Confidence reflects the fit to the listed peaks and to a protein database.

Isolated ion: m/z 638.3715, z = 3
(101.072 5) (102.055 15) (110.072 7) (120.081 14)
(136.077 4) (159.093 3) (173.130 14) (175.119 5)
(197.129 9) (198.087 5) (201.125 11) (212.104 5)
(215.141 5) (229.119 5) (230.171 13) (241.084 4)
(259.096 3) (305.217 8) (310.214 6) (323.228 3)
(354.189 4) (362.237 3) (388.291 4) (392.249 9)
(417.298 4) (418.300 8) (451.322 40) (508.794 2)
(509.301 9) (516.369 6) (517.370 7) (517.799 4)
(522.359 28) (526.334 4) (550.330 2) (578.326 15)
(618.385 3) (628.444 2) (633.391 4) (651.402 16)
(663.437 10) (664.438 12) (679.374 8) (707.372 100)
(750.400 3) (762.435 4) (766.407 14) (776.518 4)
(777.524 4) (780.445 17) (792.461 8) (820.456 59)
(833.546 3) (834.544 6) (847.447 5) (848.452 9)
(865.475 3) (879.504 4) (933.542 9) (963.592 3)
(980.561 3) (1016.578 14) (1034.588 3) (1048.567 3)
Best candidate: [+304.2071]-SWEIITVEEAK[+304.2071]
How sure: high
Modified residues: a TMTpro tag on the N-terminus and a TMTpro tag on K11 | Calculated mass: 1912.0803 Da | Bonds covered: 10 of 10 | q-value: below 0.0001 | From protein: Nuclear receptor coactivator 7 (Ncoa7, Q6DFV7) | Organism: Mus musculus | Observed mass: 1912.093 Da | Order not shown by the fragments: none
Peak identities:
y1	451.322
y2	522.359
y3	651.402
y4	780.445
y6	980.561
b1	392.249
b2	578.326
b3	707.372
b4	820.456
b5	933.542
b6	1034.588
y3-H2O	633.391
y4-H2O	762.435
b6-H2O	1016.578
a2	550.330
a3	679.374
a4	792.461
internal TV-CO	173.130
internal IT-H2O	197.129
internal TV	201.125
internal IT	215.141
internal VE	229.119
internal EE-H2O	241.084
internal EE	259.096
E immonium	102.055
W immonium	159.093
cleaved tag	305.217

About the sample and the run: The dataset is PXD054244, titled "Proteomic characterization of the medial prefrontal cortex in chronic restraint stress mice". Organism(s): Mus musculus. Chronic restraint stress was used to model depression in mice, and proteins of the medial prefrontal cortex were compared between stressed and control mice by TMT-labelled quantitative proteomics. Differential proteins were analysed for functional enrichment, pointing to synaptic function, autophagy and Wnt2b/beta-catenin signalling. Sample details: material: medial prefrontal cortex. enzyme=trypsin. Which instrument? Orbitrap Fusion Lumos.